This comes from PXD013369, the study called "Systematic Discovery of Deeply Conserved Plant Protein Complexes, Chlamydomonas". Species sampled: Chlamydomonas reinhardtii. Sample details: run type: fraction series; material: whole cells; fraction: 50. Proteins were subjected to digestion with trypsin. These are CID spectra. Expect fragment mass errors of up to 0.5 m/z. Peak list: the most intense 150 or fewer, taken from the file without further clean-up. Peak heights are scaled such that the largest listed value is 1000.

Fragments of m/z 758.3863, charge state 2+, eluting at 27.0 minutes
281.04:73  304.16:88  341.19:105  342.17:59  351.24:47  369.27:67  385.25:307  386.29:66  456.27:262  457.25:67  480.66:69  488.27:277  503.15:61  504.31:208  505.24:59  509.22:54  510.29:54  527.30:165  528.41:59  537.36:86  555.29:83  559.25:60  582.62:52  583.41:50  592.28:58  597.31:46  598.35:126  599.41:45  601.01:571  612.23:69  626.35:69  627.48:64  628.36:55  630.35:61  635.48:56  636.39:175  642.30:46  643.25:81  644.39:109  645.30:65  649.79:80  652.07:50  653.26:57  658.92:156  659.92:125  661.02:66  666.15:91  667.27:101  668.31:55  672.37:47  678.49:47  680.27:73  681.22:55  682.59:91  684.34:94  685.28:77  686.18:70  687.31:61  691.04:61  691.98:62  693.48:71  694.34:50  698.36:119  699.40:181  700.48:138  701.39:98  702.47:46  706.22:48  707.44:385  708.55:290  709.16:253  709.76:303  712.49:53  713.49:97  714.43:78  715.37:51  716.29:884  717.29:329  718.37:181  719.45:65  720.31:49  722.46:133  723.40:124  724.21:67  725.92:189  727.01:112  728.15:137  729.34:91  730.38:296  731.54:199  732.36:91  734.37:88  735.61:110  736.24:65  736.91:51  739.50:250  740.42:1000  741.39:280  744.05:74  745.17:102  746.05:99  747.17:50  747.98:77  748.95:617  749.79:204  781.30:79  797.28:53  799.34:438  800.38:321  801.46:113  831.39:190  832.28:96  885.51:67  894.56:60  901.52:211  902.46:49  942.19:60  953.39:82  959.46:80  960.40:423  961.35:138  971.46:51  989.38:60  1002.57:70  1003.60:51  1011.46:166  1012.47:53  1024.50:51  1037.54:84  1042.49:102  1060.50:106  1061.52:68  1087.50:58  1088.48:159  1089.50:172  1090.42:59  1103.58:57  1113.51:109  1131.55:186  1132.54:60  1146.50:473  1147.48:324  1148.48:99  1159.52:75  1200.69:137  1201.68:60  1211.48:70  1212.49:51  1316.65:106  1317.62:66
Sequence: EDAPTTTTTAAAPLR
Probability correct: 0.99
Could also be: none found
PTMs: none
Molecular formula: C63H106N18O25
Precursor error: +0.3 ppm
Bond coverage: 11 of 14
Species: Chlamydomonas reinhardtii
Neutral mass: 1514.758 Da
Peaks accounted for: y3 (385.25) | y3 isotope (386.29) | y4 (456.27) | y4 isotope (457.25) | y5 (527.30) | y5 isotope (528.41) | b6-H2O (597.31) | y6 (598.35) | y6 isotope (599.41) | y12(2+) (601.01) | y13(2+) (636.39) | b7-H2O (698.36) | y7 (699.40) | b7 (716.29) | b7 isotope (717.29) | p-H2O(2+) (748.95) | b8-H2O (799.34) | y9 (901.52) | y9 isotope (902.46) | b10-H2O (971.46) | b10 (989.38) | y10 (1002.57) | y10 isotope (1003.60) | b11-H2O (1042.49) | b11 (1060.50) | b11 isotope (1061.52) | y11 (1103.58) | b12-H2O (1113.51) | b12 (1131.55) | b12 isotope (1132.54) | y12 (1200.69) | y12 isotope (1201.68)